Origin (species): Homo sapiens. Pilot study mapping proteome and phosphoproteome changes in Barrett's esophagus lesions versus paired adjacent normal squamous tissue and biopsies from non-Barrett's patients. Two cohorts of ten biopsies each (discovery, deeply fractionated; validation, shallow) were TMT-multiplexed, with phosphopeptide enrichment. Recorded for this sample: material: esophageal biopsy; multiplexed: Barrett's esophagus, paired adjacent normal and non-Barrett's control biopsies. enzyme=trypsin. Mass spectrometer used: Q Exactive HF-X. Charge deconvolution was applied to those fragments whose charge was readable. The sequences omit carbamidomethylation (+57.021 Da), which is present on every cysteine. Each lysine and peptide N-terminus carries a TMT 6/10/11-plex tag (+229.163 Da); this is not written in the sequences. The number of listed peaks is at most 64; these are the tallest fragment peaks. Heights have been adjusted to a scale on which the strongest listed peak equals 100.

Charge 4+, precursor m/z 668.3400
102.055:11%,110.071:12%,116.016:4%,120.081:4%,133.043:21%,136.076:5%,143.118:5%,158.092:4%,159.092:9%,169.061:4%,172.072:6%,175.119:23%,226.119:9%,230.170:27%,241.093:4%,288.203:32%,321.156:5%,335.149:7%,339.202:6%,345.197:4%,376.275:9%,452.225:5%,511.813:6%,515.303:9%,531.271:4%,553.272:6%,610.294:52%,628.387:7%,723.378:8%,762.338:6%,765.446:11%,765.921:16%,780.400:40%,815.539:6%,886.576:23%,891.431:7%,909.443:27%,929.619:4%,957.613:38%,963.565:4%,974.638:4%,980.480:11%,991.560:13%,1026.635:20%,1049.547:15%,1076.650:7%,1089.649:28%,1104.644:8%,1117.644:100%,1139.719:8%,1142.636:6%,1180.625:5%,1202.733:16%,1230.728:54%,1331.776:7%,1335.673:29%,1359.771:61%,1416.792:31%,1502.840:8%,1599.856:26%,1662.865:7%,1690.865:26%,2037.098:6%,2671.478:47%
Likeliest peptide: DKLAACLEGNCAEGLGTNYR
Assignment confidence: 0.99
Could also be: n/a
PTMs: only the fixed ones
Theoretical neutral mass: 2669.3307 Da
Error: +0.1 ppm
Intensity explained: 69%
Bonds covered: 17 of 19
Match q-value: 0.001
Observed mass: 2669.331 Da
Order not fixed by the main ion series: K2-L3, N18-Y19
Peaks accounted for: immonium E 102.055, immonium C(cam) 133.043, immonium Y 136.076, y1-17 158.092, GN internal 172.072, y1 175.119, whole tag 230.170, y2-17 321.156, b1 345.197, y3 452.225, y4 553.272, y5 610.294, y6 723.378, b10^2 765.921, y7 780.400, b3 815.539, b4 886.576, y8-18 891.431, y8 909.443, a5 929.619, b5 957.613, y9 980.480, a6 1089.649, b6 1117.644, a7 1202.733, b7 1230.728, a8 1331.776, precursor^2 1335.673, b8 1359.771, b9 1416.792, a11 1662.865, b11 1690.865